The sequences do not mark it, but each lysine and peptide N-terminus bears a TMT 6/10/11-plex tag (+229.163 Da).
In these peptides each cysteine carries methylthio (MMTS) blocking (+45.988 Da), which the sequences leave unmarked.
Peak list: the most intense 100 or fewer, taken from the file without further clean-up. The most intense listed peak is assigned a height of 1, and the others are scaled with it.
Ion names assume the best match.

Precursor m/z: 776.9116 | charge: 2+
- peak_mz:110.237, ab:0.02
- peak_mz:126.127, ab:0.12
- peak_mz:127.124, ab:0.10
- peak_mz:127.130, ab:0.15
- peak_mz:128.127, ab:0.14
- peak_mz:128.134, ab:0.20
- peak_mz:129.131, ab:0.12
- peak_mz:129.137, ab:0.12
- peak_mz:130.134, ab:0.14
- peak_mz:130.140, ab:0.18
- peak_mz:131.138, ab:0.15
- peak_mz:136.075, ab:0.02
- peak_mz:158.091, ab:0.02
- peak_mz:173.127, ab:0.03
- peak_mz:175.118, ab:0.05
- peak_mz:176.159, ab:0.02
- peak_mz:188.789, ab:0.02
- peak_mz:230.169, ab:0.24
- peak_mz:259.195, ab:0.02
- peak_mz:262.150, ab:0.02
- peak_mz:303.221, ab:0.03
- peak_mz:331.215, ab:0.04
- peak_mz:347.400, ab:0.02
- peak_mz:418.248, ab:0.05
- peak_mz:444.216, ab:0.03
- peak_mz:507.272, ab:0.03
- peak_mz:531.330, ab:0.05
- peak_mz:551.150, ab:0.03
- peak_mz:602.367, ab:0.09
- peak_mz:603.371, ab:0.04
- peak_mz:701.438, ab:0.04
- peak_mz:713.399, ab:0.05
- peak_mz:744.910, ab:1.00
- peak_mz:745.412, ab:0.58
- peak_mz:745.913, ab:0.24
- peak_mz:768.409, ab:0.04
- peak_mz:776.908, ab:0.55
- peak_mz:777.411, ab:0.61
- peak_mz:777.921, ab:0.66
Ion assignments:
y1	175.118
y2	262.150
b1	331.215
b2	418.248
b3	531.330
b4	602.367
b5	701.438
y1-NH3	158.091
a1	303.221
precursor-CH4SO++	744.910
precursor++	776.908
whole tag	230.169
reporter	126.127
reporter	127.124
reporter	127.130
reporter	128.127
reporter	128.134
reporter	129.131
reporter	129.137
reporter	130.134
reporter	130.140
reporter	131.138
b4 M+1	603.371
precursor-CH4SO++ M+1	745.412
precursor-CH4SO++ M+2	745.913
precursor++ M+1	777.411
Potential peptides:
  TSLAVTASM(ox)PSSR - 0.99
Modified residues: oxidation on M9
Molecular formula: C61[13C]4H114N17[15N]O23S
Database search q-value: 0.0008
From protein: Nuclear pore membrane glycoprotein 210 (Nup210, P11654)
Species: Rattus norvegicus
Precursor neutral mass: 1551.809 Da

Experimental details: Organisms in this study: Mus musculus and Rattus norvegicus. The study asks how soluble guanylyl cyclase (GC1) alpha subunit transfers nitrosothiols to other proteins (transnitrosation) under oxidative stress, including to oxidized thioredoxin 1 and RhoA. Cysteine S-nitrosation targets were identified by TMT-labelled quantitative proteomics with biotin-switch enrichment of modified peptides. Proteins digested with trypsin, TMT 10-plex labelled, pooled, high-pH RP fractionated; biotinylated (formerly S-nitrosated) peptides enriched by avidin affinity; nano-LC C18 on Orbitrap, data-dependent CID MS/MS. For digestion, trypsin was used. Note that the instrument was Q Exactive HF.